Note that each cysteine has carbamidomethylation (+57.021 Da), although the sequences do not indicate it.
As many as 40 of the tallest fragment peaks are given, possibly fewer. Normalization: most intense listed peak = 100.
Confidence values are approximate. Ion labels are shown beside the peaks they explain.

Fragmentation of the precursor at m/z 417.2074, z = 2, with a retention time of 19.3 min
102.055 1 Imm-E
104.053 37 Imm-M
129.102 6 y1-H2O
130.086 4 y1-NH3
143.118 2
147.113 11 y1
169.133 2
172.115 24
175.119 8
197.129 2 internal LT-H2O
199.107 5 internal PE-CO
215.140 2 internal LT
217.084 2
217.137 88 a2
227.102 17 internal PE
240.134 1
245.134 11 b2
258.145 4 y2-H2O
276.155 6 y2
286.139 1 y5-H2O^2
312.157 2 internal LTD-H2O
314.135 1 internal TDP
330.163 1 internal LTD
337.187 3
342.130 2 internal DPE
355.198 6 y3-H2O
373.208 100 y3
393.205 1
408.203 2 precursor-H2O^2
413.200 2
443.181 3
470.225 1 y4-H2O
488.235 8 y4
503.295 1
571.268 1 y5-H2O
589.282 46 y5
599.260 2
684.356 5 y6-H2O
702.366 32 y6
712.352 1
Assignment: MLTDPEK [99%]
Elemental formula: C35H60N8O13S
Intensity explained: 89%
Observed mass: 832.400 Da
Residues whose order the peaks leave open: none

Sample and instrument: Recorded for this sample: run type: standard; material: synthetic tryptic peptide pool. Instrument: Orbitrap Fusion ETD, HCD. Material: synthetic peptides.